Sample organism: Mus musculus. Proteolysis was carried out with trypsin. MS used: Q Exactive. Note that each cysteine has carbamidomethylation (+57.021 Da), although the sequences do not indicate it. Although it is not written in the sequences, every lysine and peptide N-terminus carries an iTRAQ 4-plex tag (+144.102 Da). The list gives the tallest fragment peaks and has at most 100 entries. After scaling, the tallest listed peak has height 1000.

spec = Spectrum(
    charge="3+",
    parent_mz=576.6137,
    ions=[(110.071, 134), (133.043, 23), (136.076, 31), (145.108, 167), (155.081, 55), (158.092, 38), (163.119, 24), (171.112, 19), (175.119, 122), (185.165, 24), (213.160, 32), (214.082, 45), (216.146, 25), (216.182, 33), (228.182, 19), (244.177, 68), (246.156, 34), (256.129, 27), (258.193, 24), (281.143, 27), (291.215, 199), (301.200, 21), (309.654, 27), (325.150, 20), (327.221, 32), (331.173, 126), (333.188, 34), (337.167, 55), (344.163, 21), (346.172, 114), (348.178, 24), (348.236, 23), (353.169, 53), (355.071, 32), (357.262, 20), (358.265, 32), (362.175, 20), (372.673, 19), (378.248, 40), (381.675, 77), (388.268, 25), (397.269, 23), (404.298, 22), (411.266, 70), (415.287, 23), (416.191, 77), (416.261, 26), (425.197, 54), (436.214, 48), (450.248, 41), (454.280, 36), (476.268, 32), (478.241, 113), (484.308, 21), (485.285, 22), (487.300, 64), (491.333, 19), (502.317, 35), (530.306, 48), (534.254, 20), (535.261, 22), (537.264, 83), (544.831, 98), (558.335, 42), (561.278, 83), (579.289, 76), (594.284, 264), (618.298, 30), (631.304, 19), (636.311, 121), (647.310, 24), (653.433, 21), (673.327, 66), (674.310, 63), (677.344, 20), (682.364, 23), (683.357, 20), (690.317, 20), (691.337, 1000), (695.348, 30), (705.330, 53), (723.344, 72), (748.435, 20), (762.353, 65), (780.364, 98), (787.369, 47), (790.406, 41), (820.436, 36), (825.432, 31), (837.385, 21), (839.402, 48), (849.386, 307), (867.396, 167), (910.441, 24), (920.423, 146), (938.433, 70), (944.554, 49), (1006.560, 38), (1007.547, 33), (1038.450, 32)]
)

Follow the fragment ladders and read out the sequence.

The precursor, m/z 576.6137 with charge state 3+, has neutral mass 1726.819 Da.

The y ladder begins at 19.018 (water plus a proton) and is read from the C-terminus:
y1 175.119: +156.101 = R
y? 436.214: +261.095 = a mass that would fit C(+57.02) + T, or F + N, or M(+15.99) + N
y? 537.264: +101.050 = T
y? 594.284: +57.020 = G
y? 691.337: +97.053 = P
y? 790.406: +99.069 = V
Spacing between the final y ion and MH+: 937.42 = unidentified residues

b series, N-terminal end first, starting from the mass of a proton (1.007):
b1 216.146: +215.139 = A with the terminal +144.10
b2 331.173: +115.027 = D
b3 478.241: +147.068 = F
b4 579.289: +101.048 = T
b5 636.311: +57.022 = G
b6 723.344: +87.033 = S
b7 780.364: +57.020 = G
b8 867.396: +87.032 = S
b9 938.433: +71.037 = A

The steps fix ADFTGSGSAVPGT[gap 261.095]R, where a mass stands for residues that they leave open.

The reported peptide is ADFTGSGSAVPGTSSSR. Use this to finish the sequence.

- SSS: calculated 261.096, observed 261.095
Whole peptide: calculated 1726.824 Da, measured 1726.819.

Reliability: confident
Ion assignments:
  145.108 intact tag
  155.081 internal PG
  158.092 y1-NH3
  171.112 internal AV
  175.119 y1
  216.146 b1
  256.129 internal PGT
  331.173 b2
  337.167 y7-H2O²⁺
  346.172 y7²⁺
  436.214 y4
  450.248 a3
  478.241 b3
  537.264 y5
  561.278 b4-H2O
  579.289 b4
  594.284 y6
  618.298 b5-H2O
  636.311 b5
  673.327 y7-H2O
  674.310 y7-NH3
  691.337 y7
  695.348 a6
  705.330 b6-H2O
  723.344 b6
  762.353 b7-H2O
  780.364 b7
  790.406 y8
  839.402 a8
  849.386 b8-H2O
  867.396 b8
  910.441 a9
  920.423 b9-H2O
  938.433 b9